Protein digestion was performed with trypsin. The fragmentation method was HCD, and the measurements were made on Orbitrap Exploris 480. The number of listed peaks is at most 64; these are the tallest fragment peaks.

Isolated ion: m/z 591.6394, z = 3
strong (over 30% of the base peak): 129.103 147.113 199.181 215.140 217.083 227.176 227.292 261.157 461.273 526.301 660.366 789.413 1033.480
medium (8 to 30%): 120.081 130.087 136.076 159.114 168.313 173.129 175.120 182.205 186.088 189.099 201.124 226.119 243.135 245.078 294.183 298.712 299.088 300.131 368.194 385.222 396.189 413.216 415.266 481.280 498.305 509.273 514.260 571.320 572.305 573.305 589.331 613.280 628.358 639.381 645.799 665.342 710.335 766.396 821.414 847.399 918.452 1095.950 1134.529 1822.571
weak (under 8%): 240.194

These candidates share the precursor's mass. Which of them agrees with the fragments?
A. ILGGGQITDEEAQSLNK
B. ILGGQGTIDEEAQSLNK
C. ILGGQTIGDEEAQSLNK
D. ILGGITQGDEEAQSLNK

Selected: A, ILGGGQITDEEAQSLNK.

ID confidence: very high
Annotated peaks:
* 129.103 = y1-H2O
* 130.087 = y1-NH3
* 147.113 = y1
* 173.129 = internal SL-CO
* 186.088 = internal GQ
* 199.181 = a2
* 201.124 = internal SL
* 215.140 = internal IT
* 217.083 = internal TD
* 227.176 = b2
* 245.078 = internal DE
* 261.157 = y2
* 300.131 = internal GGGQ
* 461.273 = y4
* 498.305 = a6
* 509.273 = b6-NH3
* 526.301 = b6
* 571.320 = y5-H2O
* 572.305 = y5-NH3
* 589.331 = y5
* 639.381 = b7
* 660.366 = y6
* 789.413 = y7
* 821.414 = y16-H2O 2+
* 918.452 = y8
* 1033.480 = y9
* 1134.529 = y10